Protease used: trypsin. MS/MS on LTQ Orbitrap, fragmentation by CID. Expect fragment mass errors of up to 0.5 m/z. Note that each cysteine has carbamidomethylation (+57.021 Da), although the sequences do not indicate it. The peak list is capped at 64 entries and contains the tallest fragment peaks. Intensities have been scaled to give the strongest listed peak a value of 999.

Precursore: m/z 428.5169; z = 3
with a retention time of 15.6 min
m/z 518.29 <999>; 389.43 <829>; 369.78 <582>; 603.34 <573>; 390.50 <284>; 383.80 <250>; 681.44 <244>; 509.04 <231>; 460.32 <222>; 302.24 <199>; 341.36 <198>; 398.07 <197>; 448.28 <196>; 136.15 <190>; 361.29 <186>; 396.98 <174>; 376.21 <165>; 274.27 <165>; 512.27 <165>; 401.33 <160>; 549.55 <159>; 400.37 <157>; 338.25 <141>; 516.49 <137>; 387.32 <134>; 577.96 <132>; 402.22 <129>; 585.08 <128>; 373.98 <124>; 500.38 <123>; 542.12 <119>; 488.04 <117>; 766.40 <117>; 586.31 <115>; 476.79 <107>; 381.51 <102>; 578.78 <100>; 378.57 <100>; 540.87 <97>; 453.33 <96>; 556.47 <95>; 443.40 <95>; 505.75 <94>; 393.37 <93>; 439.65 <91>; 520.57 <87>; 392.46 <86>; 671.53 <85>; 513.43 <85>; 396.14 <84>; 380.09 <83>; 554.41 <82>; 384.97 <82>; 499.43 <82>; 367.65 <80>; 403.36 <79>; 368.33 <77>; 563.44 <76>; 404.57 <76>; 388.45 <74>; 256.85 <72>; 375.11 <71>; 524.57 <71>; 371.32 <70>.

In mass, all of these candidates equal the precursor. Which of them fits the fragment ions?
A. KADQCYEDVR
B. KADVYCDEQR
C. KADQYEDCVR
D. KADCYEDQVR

KADQCYEDVR, labeled A. b and y ions with a match: 13 for A, 2 for B, 6 for C and 5 for D.

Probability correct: 99%
Ions assigned:
- 136.15: immonium Y
- 274.27: y2
- 302.24: b5++
- 341.36: y5++
- 371.32: y3-H2O
- 383.80: b6++
- 389.43: y3
- 390.50: y3 isotope
- 448.28: b7++
- 505.75: b8++
- 518.29: y4
- 603.34: b5
- 681.44: y5
- 766.40: b6